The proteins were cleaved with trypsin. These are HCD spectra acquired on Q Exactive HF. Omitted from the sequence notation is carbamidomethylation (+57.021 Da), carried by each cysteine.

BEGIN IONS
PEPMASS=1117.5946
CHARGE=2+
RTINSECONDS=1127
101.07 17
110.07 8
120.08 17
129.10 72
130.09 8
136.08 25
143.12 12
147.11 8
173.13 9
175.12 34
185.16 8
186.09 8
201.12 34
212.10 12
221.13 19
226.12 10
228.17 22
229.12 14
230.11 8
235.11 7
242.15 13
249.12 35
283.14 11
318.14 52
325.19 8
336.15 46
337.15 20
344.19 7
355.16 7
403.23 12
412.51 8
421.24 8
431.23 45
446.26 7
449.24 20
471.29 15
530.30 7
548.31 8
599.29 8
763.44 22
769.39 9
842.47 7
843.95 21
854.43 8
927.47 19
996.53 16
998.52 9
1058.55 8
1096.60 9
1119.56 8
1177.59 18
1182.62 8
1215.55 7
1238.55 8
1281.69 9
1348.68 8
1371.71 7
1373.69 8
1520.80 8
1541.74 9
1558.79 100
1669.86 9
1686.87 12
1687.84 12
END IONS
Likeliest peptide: TFSIVKPNAVANNDIGAIYAR
Estimated confidence: highly likely, 90%
Modified residues: none
Elemental formula: C100H160N28O30
Monoisotopic mass: 2233.1855 Da
Mass error: -4.9 ppm
Measured neutral mass: 2233.175 Da
Order not shown by the fragments: T1-F2, P7-V10, A11-D14, I15-A20
Peaks accounted for:
m/z 120.08: F immonium
m/z 136.08: Y immonium
m/z 173.13: internal-SI-28
m/z 175.12: y1
m/z 186.09: internal-NA
m/z 201.12: internal-SI
m/z 212.10: internal-PN
m/z 221.13: a2
m/z 228.17: internal-VK
m/z 229.12: internal-DI
m/z 235.11: internal-FS
m/z 242.15: internal-AVA
m/z 249.12: b2
m/z 283.14: internal-PNA
m/z 318.14: b3-18
m/z 336.15: b3
m/z 421.24: a4
m/z 431.23: b4-18
m/z 449.24: b4
m/z 530.30: b5-18
m/z 548.31: b5
m/z 763.44: y7
m/z 843.95: y16(2+)
m/z 1058.55: y20-17(2+)
m/z 1177.59: y11
m/z 1558.79: y15
m/z 1669.86: y16-17
m/z 1686.87: y16